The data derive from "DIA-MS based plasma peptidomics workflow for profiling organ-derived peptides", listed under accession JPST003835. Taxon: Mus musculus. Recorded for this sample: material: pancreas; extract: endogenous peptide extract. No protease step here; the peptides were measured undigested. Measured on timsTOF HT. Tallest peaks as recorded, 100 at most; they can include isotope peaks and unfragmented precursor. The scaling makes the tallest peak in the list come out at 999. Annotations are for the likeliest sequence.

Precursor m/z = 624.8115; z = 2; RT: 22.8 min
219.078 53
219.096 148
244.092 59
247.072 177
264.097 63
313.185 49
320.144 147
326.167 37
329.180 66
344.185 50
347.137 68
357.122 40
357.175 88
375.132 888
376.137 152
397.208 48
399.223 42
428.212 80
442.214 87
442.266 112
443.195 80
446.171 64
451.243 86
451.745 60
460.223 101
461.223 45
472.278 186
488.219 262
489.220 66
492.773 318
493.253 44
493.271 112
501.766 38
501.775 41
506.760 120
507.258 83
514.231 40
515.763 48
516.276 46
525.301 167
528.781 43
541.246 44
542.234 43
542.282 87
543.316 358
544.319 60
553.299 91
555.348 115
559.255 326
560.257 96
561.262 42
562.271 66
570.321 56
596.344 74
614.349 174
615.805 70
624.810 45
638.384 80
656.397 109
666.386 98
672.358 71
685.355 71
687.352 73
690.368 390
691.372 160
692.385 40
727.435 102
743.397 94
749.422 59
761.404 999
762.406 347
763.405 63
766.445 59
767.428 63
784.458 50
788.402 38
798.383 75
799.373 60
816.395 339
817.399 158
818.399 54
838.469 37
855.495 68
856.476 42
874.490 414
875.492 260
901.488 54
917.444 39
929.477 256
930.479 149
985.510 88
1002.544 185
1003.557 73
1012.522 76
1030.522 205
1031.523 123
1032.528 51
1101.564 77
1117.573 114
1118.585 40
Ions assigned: 219.08: a2; 219.10: y2; 244.09: internal-DQ; 247.07: b2; 313.19: internal-QLA; 320.14: y3; 329.18: internal-AKE; 347.14: a3; 357.12: b3-H2O; 357.18: internal-DQL; 375.13: b3; 376.14: b3 13C; 428.21: internal-DQLA; 442.27: internal-LAKE; 460.22: a4; 461.22: a4 13C; 472.28: internal-KELT; 488.22: b4; 489.22: b4 13C; 492.77: y9-H2O^2; 493.27: y9-H2O^2 13C; 501.78: y9^2; 506.76: b9-H2O^2; 507.26: b9-H2O^2 13C; 515.76: b9^2; 541.25: b5-H2O; 542.23: b5-NH3; 542.28: b10-H2O^2; 559.26: b5; 560.26: b5 13C; 561.26: b5 13C2; 562.27: y5; 615.81: precursor-H2O^2; 624.81: precursor^2; 672.36: y6-H2O; 687.35: b6; 690.37: y6; 691.37: y6 13C; 743.40: y7-H2O; 761.40: y7; 762.41: y7 13C; 763.41: y7 13C2; 788.40: a7; 798.38: b7-H2O; 799.37: b7-NH3; 816.40: b7; 817.40: b7 13C; 818.40: b7 13C2; 856.48: y8-H2O; 874.49: y8; 875.49: y8 13C; 929.48: b8; 930.48: b8 13C; 985.51: y9-NH3; 1002.54: y9; 1012.52: b9-H2O; 1030.52: b9; 1031.52: b9 13C; 1032.53: b9 13C2; 1101.56: b10; 1117.57: y10; 1118.59: y10 13C
Peptide: MDQLAKELTAE (confident)
Modifications: none
Calculated monoisotopic mass: 1247.6068 Da
Error: +1.4 ppm
Species: Mus musculus
Order taken from the database: none